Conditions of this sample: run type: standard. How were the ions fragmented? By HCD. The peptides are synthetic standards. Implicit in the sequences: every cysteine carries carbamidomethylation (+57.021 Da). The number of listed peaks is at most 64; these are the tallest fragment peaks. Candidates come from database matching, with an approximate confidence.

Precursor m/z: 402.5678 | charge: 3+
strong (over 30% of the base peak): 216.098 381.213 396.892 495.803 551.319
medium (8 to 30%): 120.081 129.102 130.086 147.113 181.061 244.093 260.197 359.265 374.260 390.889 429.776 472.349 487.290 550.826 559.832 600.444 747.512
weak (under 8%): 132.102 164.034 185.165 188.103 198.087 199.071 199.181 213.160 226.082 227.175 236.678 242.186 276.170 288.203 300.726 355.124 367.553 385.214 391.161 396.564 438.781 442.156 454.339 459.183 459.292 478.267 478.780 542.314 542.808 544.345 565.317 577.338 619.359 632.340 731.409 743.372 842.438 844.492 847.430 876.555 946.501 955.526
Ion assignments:
147.113	y1+
260.197	y2+
359.265	y3+
472.349	y4+
236.678	y4++
600.444	y5+
300.726	y5++
747.512	y6+
374.260	y6++
876.555	y7+
438.781	y7++
495.803	y8++
559.832	y9++
216.098	b2+
459.183	b4+
847.430	b7+
946.501	b8+
129.102	y1-H2O+
130.086	y1-NH3+
242.186	y2-H2O+
454.339	y4-H2O+
429.776	y7-H2O++
487.290	y8-NH3++
550.826	y9-H2O++
551.319	y9-NH3++
198.087	b2-H2O+
199.071	b2-NH3+
442.156	b4-NH3+
188.103	a2+
396.564	precursor-H2O+++
396.892	precursor-NH3+++
185.165	internal-IV-CO
213.160	internal-IV
226.082	internal-NE-H2O
244.093	internal-NE
276.170	internal-FK
391.161	internal-NEF
120.081	imm F
Match: SQNEFKIVLK
Confidence in the match: 99%
Chemical formula: C55H92N14O16 | Mass error: -0.0 ppm | Intensity explained: 82% | Stretches of unproven order: none